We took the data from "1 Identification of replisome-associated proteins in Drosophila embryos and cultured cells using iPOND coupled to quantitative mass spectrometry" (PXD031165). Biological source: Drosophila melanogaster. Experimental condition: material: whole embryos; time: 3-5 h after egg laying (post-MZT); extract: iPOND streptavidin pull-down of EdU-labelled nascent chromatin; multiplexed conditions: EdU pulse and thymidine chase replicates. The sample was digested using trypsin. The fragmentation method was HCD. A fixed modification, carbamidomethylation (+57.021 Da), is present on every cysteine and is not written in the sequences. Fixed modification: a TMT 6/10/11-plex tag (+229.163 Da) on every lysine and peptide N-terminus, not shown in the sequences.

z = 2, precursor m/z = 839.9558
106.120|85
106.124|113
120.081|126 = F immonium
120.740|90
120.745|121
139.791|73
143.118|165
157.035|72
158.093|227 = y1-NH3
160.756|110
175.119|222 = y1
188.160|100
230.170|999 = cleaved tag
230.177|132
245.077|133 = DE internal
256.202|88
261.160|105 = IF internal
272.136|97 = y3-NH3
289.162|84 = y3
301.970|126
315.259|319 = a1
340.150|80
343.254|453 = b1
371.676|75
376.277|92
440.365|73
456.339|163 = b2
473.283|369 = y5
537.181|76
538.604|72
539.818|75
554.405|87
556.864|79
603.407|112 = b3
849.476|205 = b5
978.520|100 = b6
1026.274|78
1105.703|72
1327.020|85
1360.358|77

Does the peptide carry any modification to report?
No reportable modification.

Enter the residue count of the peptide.
13 residues in total.

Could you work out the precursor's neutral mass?
Multiplying (m/z − 1.00728) by 2 gives a neutral mass of 1677.897 Da.

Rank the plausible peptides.
IIFMDEIDAIGGR
Est. probability: 0.99
Alternatives: none

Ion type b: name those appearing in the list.
b1, b2, b3, b5 and b6.

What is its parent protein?
LP16188p (Rpt4-RA, C1C3F8), residues 246 to 258; number of other genes with the same peptide: 2.

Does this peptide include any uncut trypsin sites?
It has none.